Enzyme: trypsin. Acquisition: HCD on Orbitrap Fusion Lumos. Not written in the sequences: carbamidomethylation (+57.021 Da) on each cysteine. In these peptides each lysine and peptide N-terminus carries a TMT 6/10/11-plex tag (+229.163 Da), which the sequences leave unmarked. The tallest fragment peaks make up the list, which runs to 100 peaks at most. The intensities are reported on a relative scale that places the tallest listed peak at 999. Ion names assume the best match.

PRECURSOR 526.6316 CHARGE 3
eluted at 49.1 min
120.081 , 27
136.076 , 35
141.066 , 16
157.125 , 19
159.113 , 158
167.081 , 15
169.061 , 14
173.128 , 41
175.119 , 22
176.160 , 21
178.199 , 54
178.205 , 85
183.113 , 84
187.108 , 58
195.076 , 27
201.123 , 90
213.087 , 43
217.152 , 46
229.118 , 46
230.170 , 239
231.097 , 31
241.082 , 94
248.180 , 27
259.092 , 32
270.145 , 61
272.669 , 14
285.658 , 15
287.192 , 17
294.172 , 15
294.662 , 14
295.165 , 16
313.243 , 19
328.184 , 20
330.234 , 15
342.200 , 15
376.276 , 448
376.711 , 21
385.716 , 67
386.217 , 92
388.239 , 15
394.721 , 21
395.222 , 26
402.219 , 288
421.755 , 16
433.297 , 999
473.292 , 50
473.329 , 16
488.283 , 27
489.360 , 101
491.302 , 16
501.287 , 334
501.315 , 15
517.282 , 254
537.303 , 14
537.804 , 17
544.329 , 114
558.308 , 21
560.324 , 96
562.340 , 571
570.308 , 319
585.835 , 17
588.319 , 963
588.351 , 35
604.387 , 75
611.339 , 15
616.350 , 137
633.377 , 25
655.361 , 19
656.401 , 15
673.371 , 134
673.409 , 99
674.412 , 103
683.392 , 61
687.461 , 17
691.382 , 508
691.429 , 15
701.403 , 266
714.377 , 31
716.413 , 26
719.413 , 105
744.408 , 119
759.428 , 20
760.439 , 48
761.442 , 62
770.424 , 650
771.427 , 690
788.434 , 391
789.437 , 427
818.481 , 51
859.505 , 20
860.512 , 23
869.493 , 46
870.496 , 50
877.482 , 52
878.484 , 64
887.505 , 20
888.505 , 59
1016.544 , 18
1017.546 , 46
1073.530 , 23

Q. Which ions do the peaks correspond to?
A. 376.276 (y1 +K), 433.297 (y2 +G), 217.152 (y2++), 562.340 (y3 +E), 691.382 (y4 +E), 877.482 (y6 +SV), 287.192 (b1 +G), 402.219 (b2 +D), 501.287 (b3 +V), 588.319 (b4 +S), 701.403 (b5 +I), 788.434 (b6 +S), 887.505 (b7 +V), 1016.544 (b8 +E), 544.329 (y3-H2O), 272.669 (y3-H2O++), 673.371 (y4-H2O), 570.308 (b4-H2O), 683.392 (b5-H2O), 770.424 (b6-H2O), 869.493 (b7-H2O), 473.292 (a3), 560.324 (a4), 673.409 (a5), 760.439 (a6), 859.505 (a7), 789.437 (precursor++), 159.113 (internal VS-CO), 173.128 (internal SI-CO), 183.113 (internal SI-H2O), 187.108 (internal VS), 201.123 (internal SI), 229.118 (internal VE), 231.097 (internal EE-CO), 241.082 (internal EE-H2O), 259.092 (internal EE), 230.170 (whole tag), 870.496 (b7-H2O M+1)

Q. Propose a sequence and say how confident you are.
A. {"GDVSISVEEGK": "99%"}

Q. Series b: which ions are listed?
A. b1, b2, b3, b4, b5, b6, b7 and b8.

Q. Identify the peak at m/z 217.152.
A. m/z 217.152 is assigned as y2++, that is, the last 2 residues (GK), charge 2+.